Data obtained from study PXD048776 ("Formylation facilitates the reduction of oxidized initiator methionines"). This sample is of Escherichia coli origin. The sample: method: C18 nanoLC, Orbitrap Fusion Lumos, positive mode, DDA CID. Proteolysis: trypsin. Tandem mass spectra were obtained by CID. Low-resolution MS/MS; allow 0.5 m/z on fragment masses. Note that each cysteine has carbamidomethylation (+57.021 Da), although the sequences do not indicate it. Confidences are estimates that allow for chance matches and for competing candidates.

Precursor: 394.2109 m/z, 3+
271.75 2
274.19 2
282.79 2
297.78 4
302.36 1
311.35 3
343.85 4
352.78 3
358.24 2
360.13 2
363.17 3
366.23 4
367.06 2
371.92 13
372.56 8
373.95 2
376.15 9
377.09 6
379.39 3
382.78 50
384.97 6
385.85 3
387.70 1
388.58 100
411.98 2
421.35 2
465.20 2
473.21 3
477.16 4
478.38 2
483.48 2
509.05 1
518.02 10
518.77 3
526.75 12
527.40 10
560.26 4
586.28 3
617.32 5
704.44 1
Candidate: KPNHSGSGQIR, 99%
Cleavages seen: 6 of 10
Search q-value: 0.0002
Source protein: Ribosomal RNA small subunit methyltransferase D (rsmD, P0ADX9)
Labelled peaks: 388.58 = precursor-H2O+++, 382.78 = b8++, 526.75 = y10++, 518.02 = y10-H2O++ or y10-NH3++, 617.32 = y6, 477.16 = b4, 560.26 = y5, 352.78 = y7++, 473.21 = y4, 311.35 = b6++, 282.79 = b5++